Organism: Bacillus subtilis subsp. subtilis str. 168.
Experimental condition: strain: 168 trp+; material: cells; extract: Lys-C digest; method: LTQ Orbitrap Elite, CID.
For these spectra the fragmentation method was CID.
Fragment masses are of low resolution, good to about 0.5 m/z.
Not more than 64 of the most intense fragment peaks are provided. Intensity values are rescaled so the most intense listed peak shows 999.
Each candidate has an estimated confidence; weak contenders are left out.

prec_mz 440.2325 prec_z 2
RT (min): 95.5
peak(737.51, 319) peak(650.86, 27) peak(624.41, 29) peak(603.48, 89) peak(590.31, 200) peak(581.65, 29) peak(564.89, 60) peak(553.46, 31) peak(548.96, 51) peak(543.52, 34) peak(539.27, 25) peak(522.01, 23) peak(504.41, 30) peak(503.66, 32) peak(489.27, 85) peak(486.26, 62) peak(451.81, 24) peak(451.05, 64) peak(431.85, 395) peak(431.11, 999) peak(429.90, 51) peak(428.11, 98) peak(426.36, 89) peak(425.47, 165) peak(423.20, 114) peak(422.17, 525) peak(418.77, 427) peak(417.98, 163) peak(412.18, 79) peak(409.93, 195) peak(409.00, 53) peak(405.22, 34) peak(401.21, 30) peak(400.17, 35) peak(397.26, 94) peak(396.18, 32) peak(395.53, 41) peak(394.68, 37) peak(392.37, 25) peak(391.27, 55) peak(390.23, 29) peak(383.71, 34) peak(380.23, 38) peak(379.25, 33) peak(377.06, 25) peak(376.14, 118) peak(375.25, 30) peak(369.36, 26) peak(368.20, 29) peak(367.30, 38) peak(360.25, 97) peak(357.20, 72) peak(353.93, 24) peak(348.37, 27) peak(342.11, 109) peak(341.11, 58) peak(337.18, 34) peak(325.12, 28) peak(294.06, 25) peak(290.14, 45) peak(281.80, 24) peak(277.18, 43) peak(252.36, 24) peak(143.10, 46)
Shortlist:
#1 (+43.01)-VFTLDNK, 90%
Calculated monoisotopic mass: 878.4498 Da
Precursor mass error: +0.8 ppm
Explained intensity: 34%
Source protein: Transcription antiterminator LicT (licT, P39805)
Residues: 47-53
Precursor neutral mass: 878.450 Da
Order taken from the database: D5-K7
Fragment assignments: b_1 (143.10), b_2 (290.14), y_6-H2O^2 (360.25), y_3 (376.14), y_3 13C (377.06), b_3 (391.27), precursor-H2O^2 (431.11), b_4-H2O (486.26), y_4 (489.27), y_5 (590.31), y_6 (737.51)